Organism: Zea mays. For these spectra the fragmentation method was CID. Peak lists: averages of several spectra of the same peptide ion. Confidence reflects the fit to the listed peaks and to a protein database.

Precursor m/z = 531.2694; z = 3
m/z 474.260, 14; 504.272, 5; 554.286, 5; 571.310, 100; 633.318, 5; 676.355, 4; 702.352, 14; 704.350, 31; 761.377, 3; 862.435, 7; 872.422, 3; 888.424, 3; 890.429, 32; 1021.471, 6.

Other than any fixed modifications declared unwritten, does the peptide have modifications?
Negative.

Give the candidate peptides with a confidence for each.
KFDIEAWMPGLER (near certain, 99%)

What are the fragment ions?
474.260: y_4 | 504.272: b_4 | 554.286: y_5-NH3 | 571.310: y_5 | 633.318: b_5 | 676.355: a_6 | 702.352: y_6 | 704.350: b_6 | 862.435: a_7 | 872.422: b_7-H2O | 888.424: y_7 | 890.429: b_7 | 1021.471: b_8

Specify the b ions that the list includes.
b4, b5, b6, b7 and b8.

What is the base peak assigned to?
m/z 571.310 is y_5: the last 5 residues (PGLER), charge 1+.

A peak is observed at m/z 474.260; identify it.
What appears at m/z 474.260 is y_4, namely the last 4 residues (GLER), charge 1+.

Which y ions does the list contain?
y4, y5, y6 and y7.